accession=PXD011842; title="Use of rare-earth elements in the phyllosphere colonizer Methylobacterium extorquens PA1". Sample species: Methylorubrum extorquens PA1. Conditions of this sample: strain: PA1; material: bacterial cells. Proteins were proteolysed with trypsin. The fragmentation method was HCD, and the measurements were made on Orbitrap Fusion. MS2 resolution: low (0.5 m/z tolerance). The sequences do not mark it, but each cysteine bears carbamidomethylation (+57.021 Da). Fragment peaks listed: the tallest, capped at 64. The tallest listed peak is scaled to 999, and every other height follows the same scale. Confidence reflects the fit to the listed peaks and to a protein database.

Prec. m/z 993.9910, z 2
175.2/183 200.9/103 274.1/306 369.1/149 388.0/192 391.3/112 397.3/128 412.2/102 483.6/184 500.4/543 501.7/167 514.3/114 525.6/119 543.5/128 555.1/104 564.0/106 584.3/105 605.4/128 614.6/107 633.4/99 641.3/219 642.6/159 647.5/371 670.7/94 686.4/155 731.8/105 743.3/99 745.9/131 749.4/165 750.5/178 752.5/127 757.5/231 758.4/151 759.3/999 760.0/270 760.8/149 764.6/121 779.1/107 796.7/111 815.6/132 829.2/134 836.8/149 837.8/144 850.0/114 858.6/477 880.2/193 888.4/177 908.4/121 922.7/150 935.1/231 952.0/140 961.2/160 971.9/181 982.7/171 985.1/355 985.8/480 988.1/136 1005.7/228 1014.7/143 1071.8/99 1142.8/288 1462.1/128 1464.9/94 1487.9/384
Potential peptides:
  ATVSDWANHASTVFPEVR | confident, 99%
Monoisotopic mass: 1985.9595 Da | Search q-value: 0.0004 | Stretches of unproven order: A1-T2, S4-D5, W6-N8, A10-V13, P15-E16
Explained peaks:
175.2	y1+ +R
274.1	y2+ +V
500.4	y4+ +PE
647.5	y5+ +F
1005.7	y9+
1142.8	y10+ +H
757.5	y13++ +WAN
858.6	y15++ +SD
908.4	y16++ +V
982.7	b9+
1487.9	b14+
642.6	b6-H2O+
985.1	precursor-H2O++